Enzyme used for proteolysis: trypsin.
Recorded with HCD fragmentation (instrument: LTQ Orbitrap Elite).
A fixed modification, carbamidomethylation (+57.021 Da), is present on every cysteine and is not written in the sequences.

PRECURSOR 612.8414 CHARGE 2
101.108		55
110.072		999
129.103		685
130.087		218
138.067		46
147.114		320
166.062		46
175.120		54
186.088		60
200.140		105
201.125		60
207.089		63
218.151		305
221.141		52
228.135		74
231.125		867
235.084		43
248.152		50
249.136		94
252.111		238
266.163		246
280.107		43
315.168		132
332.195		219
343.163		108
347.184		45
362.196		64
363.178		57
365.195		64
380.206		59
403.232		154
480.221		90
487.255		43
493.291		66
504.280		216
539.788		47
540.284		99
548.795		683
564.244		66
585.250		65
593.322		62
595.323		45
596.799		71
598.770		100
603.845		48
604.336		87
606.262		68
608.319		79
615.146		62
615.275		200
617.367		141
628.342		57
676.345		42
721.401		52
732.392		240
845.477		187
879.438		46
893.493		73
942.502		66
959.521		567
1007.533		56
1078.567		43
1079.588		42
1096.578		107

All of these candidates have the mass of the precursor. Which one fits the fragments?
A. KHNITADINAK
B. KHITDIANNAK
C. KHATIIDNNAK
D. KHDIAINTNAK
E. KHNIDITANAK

Answer: E
The counts of b and y ions that match are 15 for A, 12 for B, 11 for C, 11 for D and 20 for E.

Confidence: 0.99
Matched peaks: 101.108: a1+ | 110.072: immonium H | 129.103: y1-H2O+ | 130.087: y1-NH3+ | 147.114: y1+ | 186.088: internal-AN | 200.140: y2-H2O+ | 201.125: y2-NH3+ | 218.151: y2+ | 228.135: internal-NI | 248.152: b2-H2O+ | 249.136: b2-NH3+ | 252.111: internal-HN | 266.163: b2+ | 315.168: y3-NH3+ | 332.195: y3+ | 343.163: internal-NID | 362.196: b3-H2O+ | 363.178: b3-NH3+ | 365.195: internal-HNI | 380.206: b3+ | 403.232: y4+ | 480.221: internal-HNID | 487.255: y5-NH3+ | 493.291: b4+ | 504.280: y5+ | 539.788: b10++ | 540.284: y10-NH3++ | 548.795: y10++ | 608.319: b5+ | 617.367: y6+ | 721.401: b6+ | 732.392: y7+ | 845.477: y8+ | 893.493: b8+ | 942.502: y9-NH3+ | 959.521: y9+ | 1007.533: b9+ | 1078.567: b10+ | 1096.578: y10+